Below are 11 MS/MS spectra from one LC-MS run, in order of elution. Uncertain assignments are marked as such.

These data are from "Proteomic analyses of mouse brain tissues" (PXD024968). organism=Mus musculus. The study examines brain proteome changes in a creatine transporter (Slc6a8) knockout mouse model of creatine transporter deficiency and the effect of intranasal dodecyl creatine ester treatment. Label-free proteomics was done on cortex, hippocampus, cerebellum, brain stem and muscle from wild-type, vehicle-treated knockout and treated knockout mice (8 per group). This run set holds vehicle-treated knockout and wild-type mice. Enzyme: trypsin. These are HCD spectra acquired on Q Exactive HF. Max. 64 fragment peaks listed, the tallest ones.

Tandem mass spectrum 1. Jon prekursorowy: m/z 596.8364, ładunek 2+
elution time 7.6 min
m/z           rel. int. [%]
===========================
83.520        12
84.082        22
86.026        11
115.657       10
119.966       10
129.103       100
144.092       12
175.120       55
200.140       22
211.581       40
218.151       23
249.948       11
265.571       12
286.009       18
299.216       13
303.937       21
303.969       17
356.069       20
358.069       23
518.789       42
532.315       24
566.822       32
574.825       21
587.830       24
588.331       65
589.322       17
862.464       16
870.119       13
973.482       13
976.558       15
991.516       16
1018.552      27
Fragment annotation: none made
Peptide matches: none found

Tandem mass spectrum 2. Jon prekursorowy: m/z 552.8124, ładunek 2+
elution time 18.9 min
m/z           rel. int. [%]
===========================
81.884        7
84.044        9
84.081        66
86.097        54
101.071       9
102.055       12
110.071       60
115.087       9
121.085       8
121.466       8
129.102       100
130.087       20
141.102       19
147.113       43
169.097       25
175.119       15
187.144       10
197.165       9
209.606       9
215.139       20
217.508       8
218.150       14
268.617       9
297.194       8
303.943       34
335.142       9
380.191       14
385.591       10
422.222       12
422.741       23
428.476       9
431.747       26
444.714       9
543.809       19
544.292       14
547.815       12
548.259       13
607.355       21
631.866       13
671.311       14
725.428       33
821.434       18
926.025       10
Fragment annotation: none made
Peptide matches: unassigned

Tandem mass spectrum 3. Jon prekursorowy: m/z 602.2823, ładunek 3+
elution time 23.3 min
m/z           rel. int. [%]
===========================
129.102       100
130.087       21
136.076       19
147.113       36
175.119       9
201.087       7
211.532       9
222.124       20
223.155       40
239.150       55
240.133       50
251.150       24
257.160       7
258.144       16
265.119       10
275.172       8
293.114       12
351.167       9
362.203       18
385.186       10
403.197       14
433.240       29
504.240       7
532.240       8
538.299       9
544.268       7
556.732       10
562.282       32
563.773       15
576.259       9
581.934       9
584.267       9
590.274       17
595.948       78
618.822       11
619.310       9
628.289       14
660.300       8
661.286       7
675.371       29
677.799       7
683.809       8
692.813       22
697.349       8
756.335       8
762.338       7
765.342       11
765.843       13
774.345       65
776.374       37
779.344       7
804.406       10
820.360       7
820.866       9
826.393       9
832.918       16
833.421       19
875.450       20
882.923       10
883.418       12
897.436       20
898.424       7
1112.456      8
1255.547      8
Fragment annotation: none made
Peptide matches: unidentified

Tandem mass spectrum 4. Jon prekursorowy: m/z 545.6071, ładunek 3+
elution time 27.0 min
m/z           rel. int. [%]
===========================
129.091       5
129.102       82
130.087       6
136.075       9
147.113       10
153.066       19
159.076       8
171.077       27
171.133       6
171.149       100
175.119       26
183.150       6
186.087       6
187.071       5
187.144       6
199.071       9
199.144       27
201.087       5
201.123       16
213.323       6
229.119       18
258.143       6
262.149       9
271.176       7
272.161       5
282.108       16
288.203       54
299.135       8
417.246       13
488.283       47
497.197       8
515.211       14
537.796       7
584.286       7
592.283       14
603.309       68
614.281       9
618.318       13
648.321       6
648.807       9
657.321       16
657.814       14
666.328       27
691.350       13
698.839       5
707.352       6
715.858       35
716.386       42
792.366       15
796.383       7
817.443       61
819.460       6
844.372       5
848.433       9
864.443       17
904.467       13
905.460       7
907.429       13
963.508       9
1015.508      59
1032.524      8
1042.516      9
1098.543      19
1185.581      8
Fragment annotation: none made
Peptide matches: none found

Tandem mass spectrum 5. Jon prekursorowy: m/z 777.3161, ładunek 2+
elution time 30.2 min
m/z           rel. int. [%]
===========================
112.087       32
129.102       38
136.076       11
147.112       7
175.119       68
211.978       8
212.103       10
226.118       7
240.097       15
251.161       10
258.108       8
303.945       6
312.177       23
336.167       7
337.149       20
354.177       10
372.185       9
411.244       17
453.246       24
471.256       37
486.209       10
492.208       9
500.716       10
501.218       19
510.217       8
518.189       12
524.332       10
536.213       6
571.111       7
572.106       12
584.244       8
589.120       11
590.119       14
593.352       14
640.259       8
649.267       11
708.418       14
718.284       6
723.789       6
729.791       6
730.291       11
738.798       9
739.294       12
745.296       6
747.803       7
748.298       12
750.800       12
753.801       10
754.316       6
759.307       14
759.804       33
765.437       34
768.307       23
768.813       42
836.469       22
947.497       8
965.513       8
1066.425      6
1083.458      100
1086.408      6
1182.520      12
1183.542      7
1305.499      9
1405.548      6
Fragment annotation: none made
Peptide matches: unassigned

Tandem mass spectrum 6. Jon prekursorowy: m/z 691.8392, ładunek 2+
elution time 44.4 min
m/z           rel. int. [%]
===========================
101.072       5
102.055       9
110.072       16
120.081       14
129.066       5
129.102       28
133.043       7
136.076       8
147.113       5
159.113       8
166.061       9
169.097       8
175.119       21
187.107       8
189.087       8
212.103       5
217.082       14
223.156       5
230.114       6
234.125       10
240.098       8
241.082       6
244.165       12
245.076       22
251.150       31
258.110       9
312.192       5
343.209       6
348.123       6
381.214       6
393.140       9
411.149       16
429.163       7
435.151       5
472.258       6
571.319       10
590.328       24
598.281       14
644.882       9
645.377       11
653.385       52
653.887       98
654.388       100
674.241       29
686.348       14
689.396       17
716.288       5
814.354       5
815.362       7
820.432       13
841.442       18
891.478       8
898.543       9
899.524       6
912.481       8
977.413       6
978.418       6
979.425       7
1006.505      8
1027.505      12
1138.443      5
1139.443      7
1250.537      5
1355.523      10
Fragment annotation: none made
Peptide matches: no confident match

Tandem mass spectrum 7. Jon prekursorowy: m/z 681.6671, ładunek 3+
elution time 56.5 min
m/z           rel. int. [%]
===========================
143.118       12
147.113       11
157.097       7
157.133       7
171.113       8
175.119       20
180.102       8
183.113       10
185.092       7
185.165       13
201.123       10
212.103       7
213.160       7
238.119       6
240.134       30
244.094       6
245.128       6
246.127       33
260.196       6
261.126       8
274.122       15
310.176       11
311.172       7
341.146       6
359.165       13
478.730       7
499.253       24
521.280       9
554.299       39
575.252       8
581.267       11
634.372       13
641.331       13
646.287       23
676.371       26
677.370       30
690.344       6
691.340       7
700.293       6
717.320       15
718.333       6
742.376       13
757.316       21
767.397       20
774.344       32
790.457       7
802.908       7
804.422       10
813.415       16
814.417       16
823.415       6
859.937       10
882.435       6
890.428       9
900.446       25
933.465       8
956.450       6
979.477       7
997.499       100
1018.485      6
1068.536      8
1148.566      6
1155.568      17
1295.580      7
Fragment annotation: none made
Peptide matches: unidentified
Part of the spectrum fits: IM[Oxidation]AENAAGISAPSATSPFYK (3+), giving y1 147.113, b2 261.126, y2 310.176, y4 554.299, b5 575.252, y5 641.331, b6 646.287, b7 717.320, y6 742.376, b8 774.344, y7 813.415, y8 900.446, y9 997.499, y10 1068.536, y11 1155.568

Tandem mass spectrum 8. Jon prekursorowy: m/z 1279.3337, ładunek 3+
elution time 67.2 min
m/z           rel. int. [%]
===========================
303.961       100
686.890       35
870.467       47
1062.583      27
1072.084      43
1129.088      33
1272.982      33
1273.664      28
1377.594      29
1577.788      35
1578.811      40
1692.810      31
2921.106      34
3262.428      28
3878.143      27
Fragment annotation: none made
Peptide matches: none found

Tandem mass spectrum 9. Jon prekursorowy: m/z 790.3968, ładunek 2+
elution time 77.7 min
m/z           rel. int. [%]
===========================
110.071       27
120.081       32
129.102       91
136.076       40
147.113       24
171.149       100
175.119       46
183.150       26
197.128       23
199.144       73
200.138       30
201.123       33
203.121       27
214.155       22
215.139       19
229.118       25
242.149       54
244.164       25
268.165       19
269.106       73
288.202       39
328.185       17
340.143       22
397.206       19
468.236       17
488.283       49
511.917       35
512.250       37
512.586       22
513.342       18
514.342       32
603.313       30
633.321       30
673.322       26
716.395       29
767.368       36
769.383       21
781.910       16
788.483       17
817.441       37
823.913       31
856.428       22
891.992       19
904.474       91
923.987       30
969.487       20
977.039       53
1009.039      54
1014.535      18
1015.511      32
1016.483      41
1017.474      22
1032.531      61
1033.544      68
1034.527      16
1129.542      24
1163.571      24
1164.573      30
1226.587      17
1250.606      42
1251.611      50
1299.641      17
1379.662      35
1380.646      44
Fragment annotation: none made
Peptide matches: unknown

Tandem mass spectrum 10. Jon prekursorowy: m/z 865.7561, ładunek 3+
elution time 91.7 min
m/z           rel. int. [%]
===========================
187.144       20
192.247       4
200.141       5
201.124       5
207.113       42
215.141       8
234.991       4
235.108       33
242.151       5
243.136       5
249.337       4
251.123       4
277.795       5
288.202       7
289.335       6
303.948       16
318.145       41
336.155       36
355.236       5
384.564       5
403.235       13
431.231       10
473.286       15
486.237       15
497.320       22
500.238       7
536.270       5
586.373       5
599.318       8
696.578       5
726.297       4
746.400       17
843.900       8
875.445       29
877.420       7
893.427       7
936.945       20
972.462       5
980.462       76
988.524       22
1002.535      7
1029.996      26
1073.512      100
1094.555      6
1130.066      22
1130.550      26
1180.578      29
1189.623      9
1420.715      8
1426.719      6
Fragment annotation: none made
Peptide matches: none found

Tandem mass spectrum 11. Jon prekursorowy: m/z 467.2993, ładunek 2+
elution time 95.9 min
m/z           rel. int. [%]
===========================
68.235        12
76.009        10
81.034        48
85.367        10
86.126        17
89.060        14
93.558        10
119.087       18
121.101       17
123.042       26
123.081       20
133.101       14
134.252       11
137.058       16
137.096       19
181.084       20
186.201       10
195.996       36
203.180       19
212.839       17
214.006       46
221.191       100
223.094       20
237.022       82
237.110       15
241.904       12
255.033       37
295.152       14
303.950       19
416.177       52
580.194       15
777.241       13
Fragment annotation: none made
Peptide matches: not identified